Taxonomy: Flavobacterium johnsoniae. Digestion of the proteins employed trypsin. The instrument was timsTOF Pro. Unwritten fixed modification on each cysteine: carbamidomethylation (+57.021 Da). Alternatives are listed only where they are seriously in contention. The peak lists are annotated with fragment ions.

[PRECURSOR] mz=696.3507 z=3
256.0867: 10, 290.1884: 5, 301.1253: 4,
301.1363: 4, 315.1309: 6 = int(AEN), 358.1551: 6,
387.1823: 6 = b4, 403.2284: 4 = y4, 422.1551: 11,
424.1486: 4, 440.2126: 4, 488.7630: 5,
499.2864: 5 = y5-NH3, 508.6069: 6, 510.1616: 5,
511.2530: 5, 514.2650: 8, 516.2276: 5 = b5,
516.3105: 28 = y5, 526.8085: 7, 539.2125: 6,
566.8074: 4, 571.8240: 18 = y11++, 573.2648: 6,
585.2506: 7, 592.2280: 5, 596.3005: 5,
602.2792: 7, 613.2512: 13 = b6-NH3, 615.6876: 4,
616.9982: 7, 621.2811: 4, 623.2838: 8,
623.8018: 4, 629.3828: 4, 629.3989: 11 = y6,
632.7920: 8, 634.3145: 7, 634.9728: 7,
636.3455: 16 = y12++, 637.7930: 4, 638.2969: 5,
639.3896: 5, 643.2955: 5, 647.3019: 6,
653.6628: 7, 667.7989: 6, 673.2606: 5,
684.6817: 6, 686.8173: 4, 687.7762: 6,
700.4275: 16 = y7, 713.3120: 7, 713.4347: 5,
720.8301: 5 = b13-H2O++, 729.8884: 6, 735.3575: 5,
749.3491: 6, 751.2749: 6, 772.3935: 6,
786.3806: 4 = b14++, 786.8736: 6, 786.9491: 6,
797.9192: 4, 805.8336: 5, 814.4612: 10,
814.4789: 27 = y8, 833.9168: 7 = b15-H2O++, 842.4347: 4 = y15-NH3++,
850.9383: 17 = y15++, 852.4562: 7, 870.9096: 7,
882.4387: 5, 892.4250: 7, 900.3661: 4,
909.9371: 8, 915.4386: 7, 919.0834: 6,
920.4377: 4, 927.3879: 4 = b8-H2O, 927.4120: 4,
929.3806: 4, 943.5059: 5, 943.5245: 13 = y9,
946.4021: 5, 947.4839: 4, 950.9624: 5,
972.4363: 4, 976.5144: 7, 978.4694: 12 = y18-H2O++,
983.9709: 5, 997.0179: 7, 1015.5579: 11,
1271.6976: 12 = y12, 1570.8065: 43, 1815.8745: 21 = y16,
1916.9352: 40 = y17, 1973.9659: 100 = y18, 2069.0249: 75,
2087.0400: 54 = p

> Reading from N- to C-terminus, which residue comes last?
Lysine (K).

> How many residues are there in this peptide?
Residue count: 19.

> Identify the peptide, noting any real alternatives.
IGTDENWEKAENAIINAAK
How sure: 0.99

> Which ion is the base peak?
At m/z 1973.9659 the ion is y18, which denotes the last 18 residues (GTDENWEKAENAIINAAK), charge 1+.

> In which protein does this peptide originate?
Threonine--tRNA ligase (thrS, A5FP01), residues 433 to 451.

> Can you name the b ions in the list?
b4, b5 and b14.

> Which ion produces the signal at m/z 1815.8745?
m/z 1815.8745: y16, the last 16 residues (DENWEKAENAIINAAK), charge 1+.